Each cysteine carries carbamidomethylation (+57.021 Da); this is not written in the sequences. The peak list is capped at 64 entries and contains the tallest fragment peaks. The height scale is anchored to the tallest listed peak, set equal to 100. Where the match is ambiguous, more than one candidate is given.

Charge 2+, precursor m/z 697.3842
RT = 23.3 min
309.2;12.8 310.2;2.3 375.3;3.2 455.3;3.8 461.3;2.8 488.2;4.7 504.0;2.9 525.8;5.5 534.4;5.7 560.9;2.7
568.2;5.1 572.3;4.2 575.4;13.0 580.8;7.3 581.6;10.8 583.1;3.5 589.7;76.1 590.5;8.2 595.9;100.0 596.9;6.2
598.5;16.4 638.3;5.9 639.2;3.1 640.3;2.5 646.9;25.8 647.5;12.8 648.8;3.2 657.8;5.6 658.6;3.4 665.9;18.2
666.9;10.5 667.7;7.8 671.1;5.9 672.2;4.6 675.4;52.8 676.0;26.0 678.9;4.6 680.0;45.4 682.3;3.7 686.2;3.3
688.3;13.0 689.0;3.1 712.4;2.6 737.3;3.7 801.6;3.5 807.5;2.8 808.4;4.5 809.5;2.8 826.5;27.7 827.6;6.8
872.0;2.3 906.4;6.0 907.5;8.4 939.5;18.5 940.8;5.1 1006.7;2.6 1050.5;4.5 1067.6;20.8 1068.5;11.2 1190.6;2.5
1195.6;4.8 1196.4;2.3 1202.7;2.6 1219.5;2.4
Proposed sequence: TPQQINHSLSLR (0.99)
Elemental formula: C59H100N20O19
Theoretical neutral mass: 1392.7474 Da
Precursor error: +4.7 ppm
Matched intensity: 31%
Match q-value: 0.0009
From protein: Pyruvate, phosphate dikinase (Tb11.02.4150, Q385E1)
Position in protein: 292-303
Organism: Trypanosoma brucei
Precursor neutral mass: 1392.754 Da
Order taken from the database: S10-R12
Fragment assignments: 309.2 b3-H2O, 375.3 y3, 455.3 b4, 488.2 y4, 534.4 y9^2, 568.2 b5, 575.4 y5, 598.5 y10^2, 646.9 y11^2, 682.3 b6, 688.3 precursor-H2O^2, 712.4 y6, 808.4 y7-H2O, 826.5 y7, 827.6 y7 isotope, 906.4 b8, 939.5 y8, 1050.5 y9-NH3, 1067.6 y9, 1068.5 y9 isotope, 1195.6 y10, 1196.4 y10 isotope

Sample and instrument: Sample organism: Trypanosoma brucei. Proteolysis: trypsin. Instrument: LTQ Orbitrap (fragmentation by CID). Fragments were measured at unit resolution, so match them within 0.5 m/z.